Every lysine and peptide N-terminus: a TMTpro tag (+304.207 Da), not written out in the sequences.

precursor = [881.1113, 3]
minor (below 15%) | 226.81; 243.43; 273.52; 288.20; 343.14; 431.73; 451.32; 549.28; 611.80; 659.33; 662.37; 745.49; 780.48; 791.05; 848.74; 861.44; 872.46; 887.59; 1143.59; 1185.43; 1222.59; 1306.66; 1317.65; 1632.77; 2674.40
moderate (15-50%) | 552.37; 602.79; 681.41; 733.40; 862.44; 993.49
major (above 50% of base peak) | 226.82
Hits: {"EDIAEMQTIYDTM[Oxidation]VETK": "99%"}
Modifications: oxidation on M13
Formula: C101[13C]14H187N21[15N]4O40S2
Calculated mass: 2640.3160 Da
Precursor error: -1.5 ppm
Backbone bonds with an ion: 12 of 16
Source protein: Putative flp pilus assembly protein CpaB (CpaB, Q6MRH1)
Measured neutral mass: 2640.312 Da
Ion assignments:
| m/z | ion |
|---|---|
| 451.32 | y1 +K |
| 552.37 | y2 +T |
| 681.41 | y3 +E |
| 780.48 | y4 +V |
| 1143.59 | y7 +DTM[Oxidation] |
| 1306.66 | y8 +Y |
| 549.28 | b2 +ED |
| 662.37 | b3 +I |
| 733.40 | b4 +A |
| 862.44 | b5 +E |
| 993.49 | b6 +M |
| 1222.59 | b8 +QT |
| 1317.65 | b9-H2O |

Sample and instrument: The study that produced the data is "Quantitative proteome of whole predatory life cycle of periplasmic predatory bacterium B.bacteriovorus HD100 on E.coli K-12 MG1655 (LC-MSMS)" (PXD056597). Species sampled: Bdellovibrio bacteriovorus HD100. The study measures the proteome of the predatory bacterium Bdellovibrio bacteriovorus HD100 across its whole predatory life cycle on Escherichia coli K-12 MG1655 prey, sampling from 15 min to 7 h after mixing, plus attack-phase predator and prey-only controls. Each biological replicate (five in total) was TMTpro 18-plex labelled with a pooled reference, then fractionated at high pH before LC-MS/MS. Protease used: trypsin. The peptides were measured on Orbitrap Fusion Lumos.